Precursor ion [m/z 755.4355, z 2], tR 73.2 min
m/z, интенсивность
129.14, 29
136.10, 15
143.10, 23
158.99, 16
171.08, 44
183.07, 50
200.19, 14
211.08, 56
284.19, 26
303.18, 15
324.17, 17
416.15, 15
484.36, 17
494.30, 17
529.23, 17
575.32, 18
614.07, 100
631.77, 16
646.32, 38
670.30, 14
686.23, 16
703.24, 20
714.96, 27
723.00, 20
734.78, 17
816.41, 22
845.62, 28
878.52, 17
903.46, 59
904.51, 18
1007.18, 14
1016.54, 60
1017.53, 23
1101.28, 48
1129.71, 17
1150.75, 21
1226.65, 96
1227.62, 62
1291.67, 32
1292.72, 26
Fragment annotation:
- y5, 575.32
- y6 +Q, 703.24
- y7 +I, 816.41
- y8 +S, 903.46
- y9 +L, 1016.54
- y10 +L, 1129.71
- y11 +P, 1226.65
- y11²⁺, 614.07
- y12²⁺ +I, 670.30
- b2 +VA, 171.08
- b3 +I, 284.19
- b5 +PL, 494.30
- y1-H2O, 129.14
- y6-NH3, 686.23
- a2, 143.10
- y8 M+1, 904.51
- y9 M+1, 1017.53
- y11 M+1, 1227.62
Candidate: VAIPLLSIQNGEQK 99%
PTMs: none
Theoretical neutral mass: 1508.8562 Da
Share of listed intensity explained: 55%
Cleavages seen: 8 of 13
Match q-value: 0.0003
Protein match: Multiple C2 and transmembrane domain-containing protein 1 (Mctp1, E9PV86)
Residues: 659-672
Protein's organism: Mus musculus
Observed mass: 1508.856 Da
Residues the ladder does not order: V1-A2, N10-K14

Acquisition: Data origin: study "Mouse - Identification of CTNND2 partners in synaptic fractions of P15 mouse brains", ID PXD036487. Species: Mus musculus. Sample conditions: strain: Swiss; material: brain synaptic membrane fraction; time: postnatal day 15. The peptides result from digestion with trypsin. Data were collected with HCD fragmentation on Orbitrap Fusion. The fragment scans are low resolution (about ±0.5 m/z).